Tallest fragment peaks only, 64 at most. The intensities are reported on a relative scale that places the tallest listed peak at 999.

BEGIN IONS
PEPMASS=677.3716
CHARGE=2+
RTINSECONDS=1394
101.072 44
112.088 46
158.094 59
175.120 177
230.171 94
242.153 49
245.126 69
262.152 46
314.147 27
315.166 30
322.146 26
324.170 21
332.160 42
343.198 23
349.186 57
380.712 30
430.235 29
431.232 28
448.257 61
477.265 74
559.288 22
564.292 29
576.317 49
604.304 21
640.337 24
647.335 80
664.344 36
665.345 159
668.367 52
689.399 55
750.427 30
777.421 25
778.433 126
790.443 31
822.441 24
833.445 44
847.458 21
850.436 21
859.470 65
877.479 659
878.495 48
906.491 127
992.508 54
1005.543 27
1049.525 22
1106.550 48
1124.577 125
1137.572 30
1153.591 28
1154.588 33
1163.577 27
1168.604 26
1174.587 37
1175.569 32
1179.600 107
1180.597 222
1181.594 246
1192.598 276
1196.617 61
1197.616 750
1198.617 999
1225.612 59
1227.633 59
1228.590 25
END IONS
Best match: (tmtpro)-GDSTLQVSSR
Probability correct: 0.99
Elemental formula: C49[13C]7H97N15[15N]2O21
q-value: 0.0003
Protein match: Protein LYRIC (Mtdh, Q80WJ7)
Residues: 264-273
Organism: Mus musculus
Measured neutral mass: 1352.729 Da
Fragment assignments: 877.479 (y8+), 175.120 (y1+), 665.345 (b4+), 906.491 (b6+), 778.433 (b5+), 647.335 (b4-H2O+), 477.265 (b2+), 245.126 (y2-NH3+), 859.470 (y8-H2O+), 448.257 (y4+), 158.094 (y1-NH3+), 349.186 (y3+), 689.399 (y6+), 992.508 (y9+), 668.367 (precursor-H2O++), 576.317 (y5+), 878.495 (a6+), 262.152 (y2+), 112.088 (immonium R-NH3), 101.072 (immonium Q), 332.160 (y3-NH3+), 790.443 (y7+), 315.166 (int. QVS), 564.292 (b3+), 430.235 (int. STLQ), 431.232 (y4-NH3+), 343.198 (int. TLQ), 559.288 (y5-NH3+)

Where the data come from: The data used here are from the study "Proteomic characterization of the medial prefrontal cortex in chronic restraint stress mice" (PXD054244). Sample origin: Mus musculus. The sample was digested using trypsin. Acquisition was done on Orbitrap Fusion Lumos.